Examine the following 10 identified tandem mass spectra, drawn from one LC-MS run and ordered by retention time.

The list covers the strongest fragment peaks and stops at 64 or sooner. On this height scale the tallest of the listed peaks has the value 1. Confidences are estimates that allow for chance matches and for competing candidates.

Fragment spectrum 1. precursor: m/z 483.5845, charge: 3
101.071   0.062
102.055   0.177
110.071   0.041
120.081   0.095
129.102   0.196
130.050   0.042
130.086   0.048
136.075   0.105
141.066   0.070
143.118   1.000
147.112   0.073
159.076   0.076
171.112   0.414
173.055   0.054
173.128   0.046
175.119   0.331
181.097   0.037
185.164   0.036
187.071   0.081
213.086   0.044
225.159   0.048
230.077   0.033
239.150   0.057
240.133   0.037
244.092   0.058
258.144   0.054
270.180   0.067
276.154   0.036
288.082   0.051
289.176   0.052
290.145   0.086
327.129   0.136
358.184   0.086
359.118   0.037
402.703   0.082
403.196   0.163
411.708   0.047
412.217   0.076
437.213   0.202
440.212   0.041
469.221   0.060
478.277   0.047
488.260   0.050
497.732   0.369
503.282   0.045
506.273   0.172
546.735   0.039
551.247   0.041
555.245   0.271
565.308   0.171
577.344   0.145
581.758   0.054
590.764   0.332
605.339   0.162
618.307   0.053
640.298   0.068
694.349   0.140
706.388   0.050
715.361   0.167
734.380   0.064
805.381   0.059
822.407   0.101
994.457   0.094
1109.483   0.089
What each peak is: immonium E (102.055), b2-NH3^2+ (120.081), y1-H2O (129.102), y1-NH3 (130.086), immonium Y (136.075), y1 (147.112), b2-NH3 (239.150), y2-H2O (258.144), y2 (276.154), y6^2+ (358.184), a4 (478.277), b4-H2O (488.260), y4 (503.282), b4 (506.273), a5 (577.344), b5 (605.339), y5 (618.307), a6 (706.388), y6 (715.361), b6 (734.380)
Proposed peptides:
1) VRYSVEPDNIEK [very high]
Modified residues: none; Calculated mass: 1447.7307 Da; Protein match: Uncharacterized protein (PTTT1_LOCUS14919, A0A8J9T9T7); Protein's organism: Phaeodactylum tricornutum

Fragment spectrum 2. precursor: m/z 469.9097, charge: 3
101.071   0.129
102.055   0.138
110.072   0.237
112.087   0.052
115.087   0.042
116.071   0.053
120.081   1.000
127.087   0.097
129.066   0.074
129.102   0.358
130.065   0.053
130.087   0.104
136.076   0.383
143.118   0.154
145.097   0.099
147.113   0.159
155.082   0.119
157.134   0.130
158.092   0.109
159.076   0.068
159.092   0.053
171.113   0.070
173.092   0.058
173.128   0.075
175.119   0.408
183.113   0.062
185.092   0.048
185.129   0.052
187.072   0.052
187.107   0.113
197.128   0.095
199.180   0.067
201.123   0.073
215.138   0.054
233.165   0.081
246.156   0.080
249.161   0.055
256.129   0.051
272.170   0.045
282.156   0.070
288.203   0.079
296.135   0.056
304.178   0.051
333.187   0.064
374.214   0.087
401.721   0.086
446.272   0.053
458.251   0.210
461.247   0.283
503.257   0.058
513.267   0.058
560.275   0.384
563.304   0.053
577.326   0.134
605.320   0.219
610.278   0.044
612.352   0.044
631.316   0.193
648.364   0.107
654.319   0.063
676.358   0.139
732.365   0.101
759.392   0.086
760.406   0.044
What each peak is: immonium Q (101.071), immonium E (102.055), immonium R-NH3 (112.087), immonium F (120.081), y1-NH3 (158.092), y1 (175.119), y2 (246.156), b2 (304.178), y3 (374.214), b4 (458.251), y4 (503.257), y5 (560.275), a5 (577.326), b5 (605.320), y6 (631.316), a6 (648.364), b6 (676.358), y7 (732.365), b7-H2O (759.392)
Proposed peptides:
1) RFPGFATAGEQAR [very high]
Modified residues: none; Calculated mass: 1406.7055 Da; Protein match: Uncharacterized protein (PHATRDRAFT_bd1699, B7S470); Protein's organism: Phaeodactylum tricornutum

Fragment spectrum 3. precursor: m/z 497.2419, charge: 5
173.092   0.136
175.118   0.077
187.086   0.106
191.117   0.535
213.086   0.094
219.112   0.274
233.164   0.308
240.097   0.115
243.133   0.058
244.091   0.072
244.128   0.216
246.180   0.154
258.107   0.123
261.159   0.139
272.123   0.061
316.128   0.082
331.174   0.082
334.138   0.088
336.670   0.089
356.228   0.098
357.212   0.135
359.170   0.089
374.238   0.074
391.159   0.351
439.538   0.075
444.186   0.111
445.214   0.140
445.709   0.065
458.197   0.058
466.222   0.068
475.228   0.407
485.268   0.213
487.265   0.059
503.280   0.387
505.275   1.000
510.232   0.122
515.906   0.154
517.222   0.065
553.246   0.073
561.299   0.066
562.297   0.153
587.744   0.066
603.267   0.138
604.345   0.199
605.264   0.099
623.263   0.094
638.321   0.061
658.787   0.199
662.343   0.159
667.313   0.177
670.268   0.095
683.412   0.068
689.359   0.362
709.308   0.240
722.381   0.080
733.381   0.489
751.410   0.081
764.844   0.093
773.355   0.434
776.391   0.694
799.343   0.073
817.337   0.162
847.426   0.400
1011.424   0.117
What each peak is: internal TAA (244.128), y2 (246.180), y5-NH3^2+ (336.670), y3-H2O (356.228), y3-NH3 (357.212), y3 (374.238), internal WEQ (444.186), b12^3+ (445.214), internal GRED (458.197), y4-H2O (485.268), y4 (503.280), b14^3+ (515.906), b12^2+ (667.313), y5 (689.359), b14-NH3^2+ (764.844), b14^2+ (773.355)
Proposed peptides:
1) KTAAYGHFGREDPDFTWEQVK [high]
Modified residues: none; Calculated mass: 2481.1713 Da; Protein match: S-adenosylmethionine synthase (PHATRDRAFT_bd913, B7S466); Protein's organism: Phaeodactylum tricornutum

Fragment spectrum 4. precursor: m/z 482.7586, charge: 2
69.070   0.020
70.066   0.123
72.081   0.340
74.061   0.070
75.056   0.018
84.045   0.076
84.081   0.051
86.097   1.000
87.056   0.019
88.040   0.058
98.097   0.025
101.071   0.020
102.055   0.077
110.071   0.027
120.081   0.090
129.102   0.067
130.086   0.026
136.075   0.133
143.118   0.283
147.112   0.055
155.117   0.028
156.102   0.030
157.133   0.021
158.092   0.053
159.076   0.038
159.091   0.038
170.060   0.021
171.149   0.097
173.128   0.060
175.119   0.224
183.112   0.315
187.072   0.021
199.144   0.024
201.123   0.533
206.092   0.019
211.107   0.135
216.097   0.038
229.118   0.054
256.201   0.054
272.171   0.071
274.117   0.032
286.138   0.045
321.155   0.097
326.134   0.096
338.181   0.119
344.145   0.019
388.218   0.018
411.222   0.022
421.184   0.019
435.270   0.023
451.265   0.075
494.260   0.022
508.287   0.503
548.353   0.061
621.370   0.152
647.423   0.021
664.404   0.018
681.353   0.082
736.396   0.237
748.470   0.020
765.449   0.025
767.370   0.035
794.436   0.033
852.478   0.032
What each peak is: immonium V (72.081), immonium E-H2O (84.045), immonium L/I (86.097), immonium D (88.040), a1 (102.055), immonium Y (136.075), y1-NH3 (158.092), y1 (175.119), a2 (201.123), b2-H2O (211.107), b2 (229.118), internal DLG (286.138), y2-NH3 (321.155), b3-H2O (326.134), y2 (338.181), b3 (344.145), y3 (451.265), y4 (508.287), y5 (621.370), y6 (736.396)
Proposed peptides:
1) EVDLGLYR [very high]
Modified residues: none; Calculated mass: 963.5025 Da; Protein match: Tr-type G domain-containing protein (PTTT1_LOCUS51965, A0A8J9X7A6); Protein's organism: Phaeodactylum tricornutum

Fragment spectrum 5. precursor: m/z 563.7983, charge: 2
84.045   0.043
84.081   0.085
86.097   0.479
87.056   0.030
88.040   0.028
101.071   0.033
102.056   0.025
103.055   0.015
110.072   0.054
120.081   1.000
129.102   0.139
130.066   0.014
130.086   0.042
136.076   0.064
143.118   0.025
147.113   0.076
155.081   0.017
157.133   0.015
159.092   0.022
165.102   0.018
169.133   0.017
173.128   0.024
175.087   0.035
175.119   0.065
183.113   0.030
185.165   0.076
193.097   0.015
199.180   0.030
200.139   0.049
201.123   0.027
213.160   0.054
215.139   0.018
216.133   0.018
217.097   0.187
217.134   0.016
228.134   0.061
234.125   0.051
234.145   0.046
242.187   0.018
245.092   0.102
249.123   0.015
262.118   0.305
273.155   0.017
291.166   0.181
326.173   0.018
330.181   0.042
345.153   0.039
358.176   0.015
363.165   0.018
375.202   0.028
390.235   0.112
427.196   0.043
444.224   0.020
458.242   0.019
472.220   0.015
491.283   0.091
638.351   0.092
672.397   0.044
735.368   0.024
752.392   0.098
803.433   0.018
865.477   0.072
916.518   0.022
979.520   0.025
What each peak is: immonium K-NH3 (84.081), immonium L/I (86.097), immonium N (87.056), immonium F (120.081), y1-H2O (129.102), y1-NH3 (130.086), y1 (147.113), internal TV-CO (173.128), internal TV-H2O (183.113), internal NL-CO (200.139), internal TV (201.123), y2-H2O (216.133), internal NL (228.134), a2 (234.125), y2 (234.145), b2-NH3 (245.092), internal FT (249.123), b2 (262.118), y3-H2O (273.155), y3 (291.166), internal NFT-H2O (345.153), b3-NH3 (358.176), internal NFT (363.165), b3 (375.202), y4 (390.235), b4-NH3 (472.220), y5 (491.283), y6 (638.351), y7-NH3 (735.368), y7 (752.392), y8 (865.477), y9 (979.520)
Proposed peptides:
1) FNLNFTVGSK [very high]
Modified residues: none; Calculated mass: 1125.5819 Da; Protein match: Uncharacterized protein (PTTT1_LOCUS51344, A0A8J9X9Z6); Protein's organism: Phaeodactylum tricornutum

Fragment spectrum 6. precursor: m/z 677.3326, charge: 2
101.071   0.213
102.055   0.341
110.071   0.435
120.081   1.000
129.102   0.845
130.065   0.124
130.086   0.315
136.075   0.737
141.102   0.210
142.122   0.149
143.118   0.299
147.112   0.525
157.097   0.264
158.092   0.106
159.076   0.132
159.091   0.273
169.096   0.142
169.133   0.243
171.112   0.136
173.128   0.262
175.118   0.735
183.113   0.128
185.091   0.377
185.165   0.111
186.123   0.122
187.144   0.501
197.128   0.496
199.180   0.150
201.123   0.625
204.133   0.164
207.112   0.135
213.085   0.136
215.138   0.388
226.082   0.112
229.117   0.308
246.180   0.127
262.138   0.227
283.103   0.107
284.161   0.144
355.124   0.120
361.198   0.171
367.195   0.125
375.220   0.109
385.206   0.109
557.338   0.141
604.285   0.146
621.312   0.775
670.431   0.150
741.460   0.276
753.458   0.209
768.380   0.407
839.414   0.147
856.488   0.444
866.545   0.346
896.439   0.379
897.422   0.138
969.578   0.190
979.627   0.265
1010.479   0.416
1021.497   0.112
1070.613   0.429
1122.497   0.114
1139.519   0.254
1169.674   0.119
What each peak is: immonium E (102.055), immonium F (120.081), immonium Y (136.075), y1-NH3 (158.092), immonium W (159.091), y1 (175.118), a2 (187.144), b2-H2O (197.128), b2 (215.138), y2 (361.198), y4-NH3 (604.285), y4 (621.312), y5 (768.380), y6 (839.414), y7 (896.439), y8 (1010.479), y9-NH3 (1122.497), y9 (1139.519)
Proposed peptides:
1) LTENGAFPYWR [very high]
Modified residues: none; Calculated mass: 1352.6513 Da; Protein match: NADP-dependent oxidoreductase domain-containing protein (PHATRDRAFT_43140, B7FQS2); Protein's organism: Phaeodactylum tricornutum
Probable co-eluting peptide: IREVAALLLIDK/2 at m/z 677.43, with y1 (147.112), y2 (262.138), y3 (375.220), b7 (753.458), b8 (866.545), b9 (979.627)

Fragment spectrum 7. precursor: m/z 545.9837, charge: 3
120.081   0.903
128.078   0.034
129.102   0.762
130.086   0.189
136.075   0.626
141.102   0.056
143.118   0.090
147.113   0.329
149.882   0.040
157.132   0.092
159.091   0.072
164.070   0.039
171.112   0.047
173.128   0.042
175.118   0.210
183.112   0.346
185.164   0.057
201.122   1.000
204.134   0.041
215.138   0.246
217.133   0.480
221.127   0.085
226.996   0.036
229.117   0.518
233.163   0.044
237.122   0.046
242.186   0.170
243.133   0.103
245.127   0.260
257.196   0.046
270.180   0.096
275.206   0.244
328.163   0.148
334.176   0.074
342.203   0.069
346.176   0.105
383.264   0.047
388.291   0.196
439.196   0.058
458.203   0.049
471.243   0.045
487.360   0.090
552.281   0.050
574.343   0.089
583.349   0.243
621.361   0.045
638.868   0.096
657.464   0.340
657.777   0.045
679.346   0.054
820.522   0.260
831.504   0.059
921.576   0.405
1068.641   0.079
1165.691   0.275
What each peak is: immonium F (120.081), y1-H2O (129.102), y1-NH3 (130.086), immonium Y (136.075), internal GL-CO (143.118), y1 (147.113), internal GL (171.112), a2 (201.122), internal IE-CO (215.138), internal PF-CO (217.133), b2 (229.117), internal LK (242.186), internal IE (243.133), internal PF (245.127), y2-H2O (257.196), internal GLV (270.180), y2 (275.206), internal PFT-H2O (328.163), internal YGL (334.176), b3 (342.203), internal PFT (346.176), internal GLVL (383.264), y3 (388.291), b4 (471.243), y4 (487.360), y10-H2O^2+ (574.343), y10^2+ (583.349), y11-H2O^2+ (638.868), y6 (657.464), internal PFTYGL (679.346), y7 (820.522), y8 (921.576), y9 (1068.641), y10 (1165.691)
Proposed peptides:
1) LDIEPFTYGLVLKK [very high]
Modified residues: none; Calculated mass: 1634.9283 Da; Protein match: Large ribosomal subunit protein uL10-like insertion domain-containing protein (PTTT1_LOCUS16988, A0A8J9X1H6); Protein's organism: Phaeodactylum tricornutum

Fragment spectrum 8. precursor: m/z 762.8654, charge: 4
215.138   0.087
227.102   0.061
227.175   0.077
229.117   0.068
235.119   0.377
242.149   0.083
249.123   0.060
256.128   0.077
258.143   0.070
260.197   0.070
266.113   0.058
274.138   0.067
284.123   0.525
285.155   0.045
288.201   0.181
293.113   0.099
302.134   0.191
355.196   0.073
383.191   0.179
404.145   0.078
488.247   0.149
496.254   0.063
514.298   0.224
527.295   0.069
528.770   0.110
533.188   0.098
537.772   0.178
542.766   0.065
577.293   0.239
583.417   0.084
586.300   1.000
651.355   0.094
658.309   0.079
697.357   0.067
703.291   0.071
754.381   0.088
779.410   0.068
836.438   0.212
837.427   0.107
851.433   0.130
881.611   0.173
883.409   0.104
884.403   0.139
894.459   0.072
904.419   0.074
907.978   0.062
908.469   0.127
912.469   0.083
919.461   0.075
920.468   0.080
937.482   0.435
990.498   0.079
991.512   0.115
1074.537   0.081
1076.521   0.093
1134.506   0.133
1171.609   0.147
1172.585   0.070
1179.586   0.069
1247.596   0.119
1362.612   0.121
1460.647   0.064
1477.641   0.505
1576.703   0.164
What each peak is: internal LT (215.138), internal PE (227.102), internal DL (229.117), internal PH (235.119), a3 (274.138), b3-H2O (284.123), y2 (288.201), b3 (302.134), b4-H2O (383.191), y4 (514.298), y9-H2O^2+ (528.770), y9^2+ (537.772), y10-H2O^2+ (577.293), y10^2+ (586.300), y5 (651.355), y6 (779.410), y7 (836.438), y23^3+ (883.409), y8-H2O (919.461), y8-NH3 (920.468), y8 (937.482), y9 (1074.537), y10 (1171.609)
Proposed peptides:
1) [+42.0106]-SATVDDLTEDFDRLAADPHTGQHPELR [high]
Modified residues: acetylation on the N-terminus; Calculated mass: 3047.4221 Da; Protein match: Domain of unknown function at the cortex 1 domain-containing protein (PHATRDRAFT_48211, B7G6C7); Protein's organism: Phaeodactylum tricornutum

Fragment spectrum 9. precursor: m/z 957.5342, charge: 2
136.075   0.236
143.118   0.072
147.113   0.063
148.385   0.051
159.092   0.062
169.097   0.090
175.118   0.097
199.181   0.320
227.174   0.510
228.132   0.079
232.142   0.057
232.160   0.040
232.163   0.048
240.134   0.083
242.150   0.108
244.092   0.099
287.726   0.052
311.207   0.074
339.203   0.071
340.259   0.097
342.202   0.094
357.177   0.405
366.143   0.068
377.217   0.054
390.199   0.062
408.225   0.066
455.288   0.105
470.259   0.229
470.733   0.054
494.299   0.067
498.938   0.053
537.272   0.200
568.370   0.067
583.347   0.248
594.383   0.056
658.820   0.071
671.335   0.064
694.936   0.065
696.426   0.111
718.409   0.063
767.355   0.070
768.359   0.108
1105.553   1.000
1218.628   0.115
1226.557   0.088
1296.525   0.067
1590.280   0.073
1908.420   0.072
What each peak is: y1 (147.113), internal PA (169.097), a2 (199.181), b2 (227.174), internal PAA (240.134), internal IQ (242.150), internal QD (244.092), internal PAAV (339.203), b3 (340.259), internal DLL (342.202), internal IQD (357.177), y4 (390.199), internal LIQD (470.259), y5 (537.272), b5 (583.347), b6 (696.426), y7 (767.355), y11 (1105.553), y12 (1218.628)
Proposed peptides:
1) ILIQDLLPAAVTEFGDAK [very high]
Modified residues: none; Calculated mass: 1913.0510 Da; Protein match: PDS-like 1, phytoene desaturase-like protein, phytoene dehydrogenase-like protein (PDS-like1, B5Y509); Protein's organism: Phaeodactylum tricornutum

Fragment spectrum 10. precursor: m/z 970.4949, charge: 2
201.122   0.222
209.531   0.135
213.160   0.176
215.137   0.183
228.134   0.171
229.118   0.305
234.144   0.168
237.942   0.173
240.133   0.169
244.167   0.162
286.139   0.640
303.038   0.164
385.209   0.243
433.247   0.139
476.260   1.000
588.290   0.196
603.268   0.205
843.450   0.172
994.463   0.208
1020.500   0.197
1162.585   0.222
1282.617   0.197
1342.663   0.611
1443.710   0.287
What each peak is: a2 (201.122), b2 (229.118), b3 (286.139), b4 (385.209), y4 (476.260)
Proposed peptides:
1) DLGVLTYEDLMTIPFGR [high]
Modified residues: none; Calculated mass: 1938.9761 Da; Protein match: Amino acid transporter transmembrane domain-containing protein (PTTT1_LOCUS54310, A0A8J9XAL2); Protein's organism: Phaeodactylum tricornutum

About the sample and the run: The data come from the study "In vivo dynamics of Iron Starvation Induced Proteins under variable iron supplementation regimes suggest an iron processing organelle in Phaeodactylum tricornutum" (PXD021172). Organism: Phaeodactylum tricornutum. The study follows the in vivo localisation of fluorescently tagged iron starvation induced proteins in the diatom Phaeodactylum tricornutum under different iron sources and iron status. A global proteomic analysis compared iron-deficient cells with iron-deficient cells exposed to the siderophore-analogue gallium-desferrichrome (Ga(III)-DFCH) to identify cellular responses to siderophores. Experimental condition: material: cells. Peptides were generated by digestion with trypsin. Data acquired on Q Exactive Plus.